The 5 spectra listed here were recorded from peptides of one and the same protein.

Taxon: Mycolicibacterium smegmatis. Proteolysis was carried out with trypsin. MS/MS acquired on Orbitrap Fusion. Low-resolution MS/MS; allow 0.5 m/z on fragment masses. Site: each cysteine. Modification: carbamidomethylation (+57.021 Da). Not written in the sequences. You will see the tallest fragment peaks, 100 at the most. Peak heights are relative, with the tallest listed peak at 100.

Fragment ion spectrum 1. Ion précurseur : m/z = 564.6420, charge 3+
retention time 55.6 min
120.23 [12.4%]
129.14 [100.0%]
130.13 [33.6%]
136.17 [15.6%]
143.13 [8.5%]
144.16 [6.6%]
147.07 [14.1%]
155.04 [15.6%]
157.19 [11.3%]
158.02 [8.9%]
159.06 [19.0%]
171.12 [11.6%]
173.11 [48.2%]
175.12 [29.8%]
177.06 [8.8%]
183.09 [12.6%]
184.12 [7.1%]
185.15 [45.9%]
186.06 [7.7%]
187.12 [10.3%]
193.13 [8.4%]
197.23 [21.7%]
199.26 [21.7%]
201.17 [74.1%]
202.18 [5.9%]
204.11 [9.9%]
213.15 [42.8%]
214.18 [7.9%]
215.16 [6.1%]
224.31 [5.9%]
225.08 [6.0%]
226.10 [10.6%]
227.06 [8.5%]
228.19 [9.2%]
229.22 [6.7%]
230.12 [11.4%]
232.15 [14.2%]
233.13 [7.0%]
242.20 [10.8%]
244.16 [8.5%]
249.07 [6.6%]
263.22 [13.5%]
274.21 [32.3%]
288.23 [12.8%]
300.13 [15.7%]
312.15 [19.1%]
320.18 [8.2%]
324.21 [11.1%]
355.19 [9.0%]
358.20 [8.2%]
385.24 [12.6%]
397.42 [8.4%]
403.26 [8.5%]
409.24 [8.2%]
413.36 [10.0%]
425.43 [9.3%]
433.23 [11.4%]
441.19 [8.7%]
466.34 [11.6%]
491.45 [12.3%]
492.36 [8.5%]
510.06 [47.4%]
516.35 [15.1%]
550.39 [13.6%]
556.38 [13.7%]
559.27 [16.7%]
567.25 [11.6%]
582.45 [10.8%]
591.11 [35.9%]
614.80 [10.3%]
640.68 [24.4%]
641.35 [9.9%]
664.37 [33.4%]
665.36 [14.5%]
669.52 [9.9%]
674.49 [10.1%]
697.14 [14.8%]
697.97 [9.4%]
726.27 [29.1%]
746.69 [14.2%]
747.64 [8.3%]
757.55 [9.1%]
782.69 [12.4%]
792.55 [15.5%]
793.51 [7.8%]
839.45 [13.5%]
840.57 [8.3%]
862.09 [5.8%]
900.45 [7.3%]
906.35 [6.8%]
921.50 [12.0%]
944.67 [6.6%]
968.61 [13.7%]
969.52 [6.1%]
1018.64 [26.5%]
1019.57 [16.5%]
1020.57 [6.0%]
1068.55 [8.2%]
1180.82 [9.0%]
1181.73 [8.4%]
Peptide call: KILGFDPEKNFEVR (confidence 99%)
What each peak is: y1 at 175.12; y2 at 274.21; y3 at 403.26; y4 at 550.39; y5 at 664.37; y6 at 792.55; y7 at 921.50; y8 at 1018.64; y8²⁺ at 510.06; y9²⁺ at 567.25; y11²⁺ at 669.52; y12²⁺ at 726.27; y13²⁺ at 782.69; b2 at 242.20; b3 at 355.19; b6 at 674.49; b8 at 900.45; y3-H2O at 385.24; b2-H2O at 224.31; b2-NH3 at 225.08; imm(F) at 120.23; y5 iso1 at 665.36; y6 iso1 at 793.51; y8 iso1 at 1019.57

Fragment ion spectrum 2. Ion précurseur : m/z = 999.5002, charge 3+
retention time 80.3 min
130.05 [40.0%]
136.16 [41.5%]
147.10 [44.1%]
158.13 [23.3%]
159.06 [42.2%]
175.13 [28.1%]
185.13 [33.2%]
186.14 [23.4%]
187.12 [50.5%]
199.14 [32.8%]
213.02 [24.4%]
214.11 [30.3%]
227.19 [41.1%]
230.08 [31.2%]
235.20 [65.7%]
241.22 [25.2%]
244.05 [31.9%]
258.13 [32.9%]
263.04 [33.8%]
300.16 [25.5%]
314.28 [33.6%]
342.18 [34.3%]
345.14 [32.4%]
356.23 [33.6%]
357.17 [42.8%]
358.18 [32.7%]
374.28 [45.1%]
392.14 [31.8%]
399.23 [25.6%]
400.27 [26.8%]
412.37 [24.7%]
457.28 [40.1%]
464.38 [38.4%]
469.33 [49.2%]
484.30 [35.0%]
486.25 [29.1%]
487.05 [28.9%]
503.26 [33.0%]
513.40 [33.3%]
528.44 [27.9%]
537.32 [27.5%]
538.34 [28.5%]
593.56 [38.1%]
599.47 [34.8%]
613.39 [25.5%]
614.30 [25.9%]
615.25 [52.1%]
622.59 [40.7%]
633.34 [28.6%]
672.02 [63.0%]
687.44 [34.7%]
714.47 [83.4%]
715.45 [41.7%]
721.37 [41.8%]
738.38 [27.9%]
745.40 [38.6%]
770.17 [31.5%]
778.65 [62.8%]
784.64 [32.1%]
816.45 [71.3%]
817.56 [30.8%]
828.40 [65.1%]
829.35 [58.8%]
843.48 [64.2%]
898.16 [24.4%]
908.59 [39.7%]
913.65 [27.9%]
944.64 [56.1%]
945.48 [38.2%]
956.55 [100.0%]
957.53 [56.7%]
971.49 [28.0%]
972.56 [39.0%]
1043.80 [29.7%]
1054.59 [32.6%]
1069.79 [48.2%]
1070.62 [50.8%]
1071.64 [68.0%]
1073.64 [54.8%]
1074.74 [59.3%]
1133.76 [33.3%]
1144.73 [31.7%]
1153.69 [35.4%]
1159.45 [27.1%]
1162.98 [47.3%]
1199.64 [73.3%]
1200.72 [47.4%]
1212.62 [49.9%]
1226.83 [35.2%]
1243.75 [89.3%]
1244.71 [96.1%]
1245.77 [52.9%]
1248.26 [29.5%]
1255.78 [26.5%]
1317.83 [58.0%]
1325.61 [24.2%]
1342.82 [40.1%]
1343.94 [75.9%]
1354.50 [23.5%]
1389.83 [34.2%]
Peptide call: AYGWHVQEVQGGENVVGIEQALEEARK (confidence 99%)
What each peak is: y1 at 147.10; y3 at 374.28; y4 at 503.26; y6 at 745.40; y7 at 816.45; y8 at 944.64; y9 at 1073.64; y9²⁺ at 537.32; y11 at 1243.75; y12 at 1342.82; b2 at 235.20; b5 at 615.25; b6 at 714.47; b8 at 971.49; b9 at 1070.62; b11 at 1255.78; b8²⁺ or y4-NH3 at 486.25; b13²⁺ or y13²⁺ at 721.37; y14²⁺ or b14²⁺ at 778.65; imm(Y) at 136.16; imm(W) at 159.06; b6 iso1 at 715.45; y7 iso1 at 817.56; y8 iso1 at 945.48

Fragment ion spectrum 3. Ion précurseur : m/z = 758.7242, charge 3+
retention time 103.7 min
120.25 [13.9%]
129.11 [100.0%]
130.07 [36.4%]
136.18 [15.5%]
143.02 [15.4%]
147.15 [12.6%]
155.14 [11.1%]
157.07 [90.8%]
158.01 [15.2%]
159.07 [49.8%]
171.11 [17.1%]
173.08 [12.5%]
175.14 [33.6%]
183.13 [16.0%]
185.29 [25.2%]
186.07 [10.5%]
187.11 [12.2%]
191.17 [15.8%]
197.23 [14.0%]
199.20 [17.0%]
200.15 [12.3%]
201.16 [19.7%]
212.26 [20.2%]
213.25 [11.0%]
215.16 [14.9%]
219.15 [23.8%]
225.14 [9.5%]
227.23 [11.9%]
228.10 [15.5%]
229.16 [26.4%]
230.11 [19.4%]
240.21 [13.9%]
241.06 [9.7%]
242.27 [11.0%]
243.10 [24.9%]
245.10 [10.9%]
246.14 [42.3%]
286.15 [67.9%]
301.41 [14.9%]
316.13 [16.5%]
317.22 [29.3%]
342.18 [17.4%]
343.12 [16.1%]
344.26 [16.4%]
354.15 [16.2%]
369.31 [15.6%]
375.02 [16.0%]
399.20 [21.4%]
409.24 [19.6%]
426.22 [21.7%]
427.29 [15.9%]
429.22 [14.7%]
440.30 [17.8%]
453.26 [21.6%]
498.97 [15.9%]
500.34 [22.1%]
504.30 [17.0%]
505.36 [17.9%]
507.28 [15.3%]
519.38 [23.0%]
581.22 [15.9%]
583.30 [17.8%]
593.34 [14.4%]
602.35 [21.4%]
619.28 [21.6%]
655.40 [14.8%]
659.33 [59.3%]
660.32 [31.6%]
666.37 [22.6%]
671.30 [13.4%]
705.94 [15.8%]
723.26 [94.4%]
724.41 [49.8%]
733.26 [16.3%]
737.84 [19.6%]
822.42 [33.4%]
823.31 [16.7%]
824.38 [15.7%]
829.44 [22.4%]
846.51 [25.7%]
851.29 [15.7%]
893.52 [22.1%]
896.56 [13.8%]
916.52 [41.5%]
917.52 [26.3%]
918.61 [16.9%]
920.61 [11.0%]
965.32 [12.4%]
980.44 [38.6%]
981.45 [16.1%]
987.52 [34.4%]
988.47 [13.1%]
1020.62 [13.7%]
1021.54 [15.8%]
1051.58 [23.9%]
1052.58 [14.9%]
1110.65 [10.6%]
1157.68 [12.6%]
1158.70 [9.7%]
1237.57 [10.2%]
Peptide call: GVEITTGPLGQGLASAVGM(+15.99)AMAAR (confidence 90%); else GVEITTGPLGQGLASAVGMAM(+15.99)AAR (confidence 5%)
The peaks do not settle the modification site.
What each peak is, assuming the first: y1 at 175.14; y2 at 246.14; y3 at 317.22; y3²⁺ at 159.07; y5 at 519.38; y6 at 666.37; y7 at 723.26; y8 at 822.42; y9 at 893.52; y10 at 980.44; y11 at 1051.58; b2 at 157.07; b3 at 286.15; b4 at 399.20; b5 at 500.34; b12 at 1110.65; y2-NH3 at 229.16; a2 at 129.11; y7 iso1 at 724.41; y8 iso1 at 823.31; y10 iso1 at 981.45; y11 iso1 at 1052.58

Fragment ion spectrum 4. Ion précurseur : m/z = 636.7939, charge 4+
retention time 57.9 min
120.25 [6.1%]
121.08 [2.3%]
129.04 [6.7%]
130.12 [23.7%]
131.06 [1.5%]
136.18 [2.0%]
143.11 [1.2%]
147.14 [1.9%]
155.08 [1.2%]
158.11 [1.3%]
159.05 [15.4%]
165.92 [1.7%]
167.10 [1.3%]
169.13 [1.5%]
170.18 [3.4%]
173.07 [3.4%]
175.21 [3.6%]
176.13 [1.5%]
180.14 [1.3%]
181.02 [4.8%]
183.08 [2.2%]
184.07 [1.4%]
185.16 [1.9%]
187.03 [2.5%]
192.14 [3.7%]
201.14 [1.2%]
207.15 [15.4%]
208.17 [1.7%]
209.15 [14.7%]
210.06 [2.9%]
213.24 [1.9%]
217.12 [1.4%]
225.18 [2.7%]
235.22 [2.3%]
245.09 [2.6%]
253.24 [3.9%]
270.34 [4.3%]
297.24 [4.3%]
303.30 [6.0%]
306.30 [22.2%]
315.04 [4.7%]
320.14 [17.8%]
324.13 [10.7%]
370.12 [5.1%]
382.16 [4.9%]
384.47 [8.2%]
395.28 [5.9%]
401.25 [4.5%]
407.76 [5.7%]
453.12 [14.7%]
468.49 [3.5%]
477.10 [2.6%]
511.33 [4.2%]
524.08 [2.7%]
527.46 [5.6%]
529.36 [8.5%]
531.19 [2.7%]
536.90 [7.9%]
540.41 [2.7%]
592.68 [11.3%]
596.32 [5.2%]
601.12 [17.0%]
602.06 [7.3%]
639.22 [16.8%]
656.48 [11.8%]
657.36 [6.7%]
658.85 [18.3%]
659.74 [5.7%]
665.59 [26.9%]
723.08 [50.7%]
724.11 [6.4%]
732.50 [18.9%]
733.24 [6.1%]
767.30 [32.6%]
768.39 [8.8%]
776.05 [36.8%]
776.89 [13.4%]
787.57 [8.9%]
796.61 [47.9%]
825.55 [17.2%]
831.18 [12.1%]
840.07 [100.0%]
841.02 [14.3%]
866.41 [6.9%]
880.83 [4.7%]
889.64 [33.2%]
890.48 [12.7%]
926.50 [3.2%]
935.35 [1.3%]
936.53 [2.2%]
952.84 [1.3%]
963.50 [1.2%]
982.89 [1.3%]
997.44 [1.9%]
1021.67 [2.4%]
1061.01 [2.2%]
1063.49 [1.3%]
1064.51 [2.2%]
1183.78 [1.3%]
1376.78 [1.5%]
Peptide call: AHDEWQVSFDEWAEREPERK (confidence 99%)
What each peak is: y2 at 303.30; y4 at 529.36; y6²⁺ at 407.76; y9²⁺ at 601.12; y10²⁺ at 665.59; y11²⁺ at 723.08; y12²⁺ at 796.61; y13²⁺ at 840.07; y14²⁺ at 889.64; b2 at 209.15; b3 at 324.13; b4 at 453.12; b5 at 639.22; b5²⁺ at 320.14; b6 at 767.30; b6²⁺ at 384.47; b7 at 866.41; y1-H2O at 129.04; y1-NH3 at 130.12; y4-H2O at 511.33; y7-NH3 at 926.50; y10-H2O²⁺ at 656.48; y12-H2O²⁺ at 787.57; a2 at 181.02; y13-H2O²⁺ or y13-NH3²⁺ at 831.18; imm(F) at 120.25; imm(W) at 159.05; b6 iso1 at 768.39

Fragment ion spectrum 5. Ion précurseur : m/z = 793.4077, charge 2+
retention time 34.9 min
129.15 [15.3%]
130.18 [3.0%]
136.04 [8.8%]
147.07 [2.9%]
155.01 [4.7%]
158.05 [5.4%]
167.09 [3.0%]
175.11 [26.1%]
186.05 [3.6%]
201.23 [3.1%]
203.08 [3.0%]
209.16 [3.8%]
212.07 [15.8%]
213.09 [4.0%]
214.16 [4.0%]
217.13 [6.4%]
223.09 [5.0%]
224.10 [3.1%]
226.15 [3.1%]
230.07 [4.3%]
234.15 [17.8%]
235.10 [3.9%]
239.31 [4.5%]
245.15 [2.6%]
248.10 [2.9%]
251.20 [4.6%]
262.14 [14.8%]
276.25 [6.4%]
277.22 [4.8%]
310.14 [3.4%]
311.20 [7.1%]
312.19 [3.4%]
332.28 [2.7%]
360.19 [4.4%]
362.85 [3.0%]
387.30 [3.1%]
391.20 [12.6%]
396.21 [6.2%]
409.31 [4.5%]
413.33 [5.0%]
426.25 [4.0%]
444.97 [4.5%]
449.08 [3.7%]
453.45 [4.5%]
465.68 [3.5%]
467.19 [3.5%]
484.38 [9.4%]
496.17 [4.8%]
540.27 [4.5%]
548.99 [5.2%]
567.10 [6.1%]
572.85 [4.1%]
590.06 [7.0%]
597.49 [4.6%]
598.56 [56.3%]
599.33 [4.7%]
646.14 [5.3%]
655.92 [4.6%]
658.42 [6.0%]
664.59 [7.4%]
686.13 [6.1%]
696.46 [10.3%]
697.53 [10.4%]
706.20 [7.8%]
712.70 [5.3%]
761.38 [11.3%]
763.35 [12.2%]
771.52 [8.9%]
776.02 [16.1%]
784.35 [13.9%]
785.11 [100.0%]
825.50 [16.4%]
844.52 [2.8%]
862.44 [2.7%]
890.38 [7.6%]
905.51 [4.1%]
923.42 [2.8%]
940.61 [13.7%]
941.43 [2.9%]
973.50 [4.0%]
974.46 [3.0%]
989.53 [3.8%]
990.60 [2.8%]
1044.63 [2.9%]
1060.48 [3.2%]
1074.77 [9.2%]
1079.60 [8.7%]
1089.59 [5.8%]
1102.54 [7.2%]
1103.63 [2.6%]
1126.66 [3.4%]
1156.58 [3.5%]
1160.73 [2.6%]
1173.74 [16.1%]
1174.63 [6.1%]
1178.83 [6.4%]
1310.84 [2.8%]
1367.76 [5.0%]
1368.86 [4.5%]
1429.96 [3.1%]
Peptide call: NFEVRDEVIAHTR (confidence 99%)
What each peak is: y1 at 175.11; y2 at 276.25; y4 at 484.38; y5 at 597.49; y6 at 696.46; y7 at 825.50; y8 at 940.61; y10²⁺ at 598.56; b2 at 262.14; b3 at 391.20; b6 at 761.38; b7 at 890.38; b8 at 989.53; b9 at 1102.54; b10 at 1173.74; b11 at 1310.84; y3-NH3 at 396.21; y9-NH3 at 1079.60; b2-NH3 at 245.15; b10-NH3 at 1156.58; b12-H2O²⁺ at 697.53; a2 at 234.15; a7 at 862.44; parent-H2O²⁺ at 784.35; y8 iso1 at 941.43; b8 iso1 at 990.60; b9 iso1 at 1103.63; b10 iso1 at 1174.63

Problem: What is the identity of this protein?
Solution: Transketolase (tkt, A0QWY0).

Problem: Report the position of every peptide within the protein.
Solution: GVEITTGPLGQGLASAVGMAMAAR (127-150), AYGWHVQEVQGGENVVGIEQALEEARK (229-255), KILGFDPEKNFEVR (297-310), NFEVRDEVIAHTR (306-318), AHDEWQVSFDEWAEREPERK (327-346).

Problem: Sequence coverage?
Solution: 93 of the 696 residues, or 13%.